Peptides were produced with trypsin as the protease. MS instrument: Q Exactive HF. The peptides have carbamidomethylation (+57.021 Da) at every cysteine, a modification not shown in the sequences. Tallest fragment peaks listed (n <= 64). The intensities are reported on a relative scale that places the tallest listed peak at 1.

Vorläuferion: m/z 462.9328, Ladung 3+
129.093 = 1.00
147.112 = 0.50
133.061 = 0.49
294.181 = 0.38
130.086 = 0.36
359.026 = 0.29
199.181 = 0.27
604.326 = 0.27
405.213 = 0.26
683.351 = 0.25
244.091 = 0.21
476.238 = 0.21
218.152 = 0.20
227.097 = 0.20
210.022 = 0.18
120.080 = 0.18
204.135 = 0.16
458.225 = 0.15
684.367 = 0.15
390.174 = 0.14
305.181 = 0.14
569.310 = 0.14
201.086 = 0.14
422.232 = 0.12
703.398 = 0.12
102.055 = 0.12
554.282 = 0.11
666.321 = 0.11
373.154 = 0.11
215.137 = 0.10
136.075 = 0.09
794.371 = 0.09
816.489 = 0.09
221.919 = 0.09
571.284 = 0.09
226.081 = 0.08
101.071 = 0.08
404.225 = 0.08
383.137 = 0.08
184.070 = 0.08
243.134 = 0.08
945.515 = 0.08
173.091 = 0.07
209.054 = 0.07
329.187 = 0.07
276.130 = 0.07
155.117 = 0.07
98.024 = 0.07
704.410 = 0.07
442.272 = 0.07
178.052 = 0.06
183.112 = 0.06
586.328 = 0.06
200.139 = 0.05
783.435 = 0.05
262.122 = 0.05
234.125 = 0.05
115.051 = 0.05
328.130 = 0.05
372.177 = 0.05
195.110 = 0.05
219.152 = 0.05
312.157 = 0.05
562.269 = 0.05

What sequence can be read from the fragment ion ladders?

Precursor at m/z 462.9328 and 3+, hence neutral mass 1385.777 Da.

y ions, from the C-terminus, starting at water plus a proton (19.018):
y1 147.112: +128.094 = K
y2 218.152: +71.040 = A
y4 476.238: +258.086 = a gap consistent with E + E
y5 604.326: +128.088 = K
y6 703.398: +99.072 = V
y7 816.489: +113.091 = L/I
y8 945.515: +129.026 = E
Between the last y ion and the whole peptide (MH+): 441.27 = a stretch of undetermined residues

b series, read from the N-terminus, starting from a proton (1.007):
b2 200.139: +199.132 = a gap consistent with A + K
b3 329.187: +129.048 = E
b4 442.272: +113.085 = L/I

So far the sequence reads [199.132 Da]ELELVK[258.086 Da]AK, with masses in place of the unread parts. Read L as L or I.

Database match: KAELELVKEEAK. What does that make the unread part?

199.132 Da is KA, whose residues add up to 199.132.
258.086 Da is EE, whose residues add up to 258.085.
Whole peptide: calculated 1385.777 Da, measured 1385.777.

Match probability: 0.99
Marked peaks: y(1) at 147.11 | y(2) at 218.15 | y(4) at 476.24 | y(5) at 604.33 | y(6) at 703.40 | y(7) at 816.49 | y(8) at 945.52 | b(2) at 200.14 | b(3) at 329.19 | b(4) at 442.27 | y(1)-NH3 at 130.09 | y(4)-H2O at 458.23 | y(5)-H2O at 586.33 | b(2)-NH3 at 183.11 | b(3)-NH3 at 312.16 | b(5)-NH3 at 554.28 | ELE internal at 372.18 | immonium E at 102.06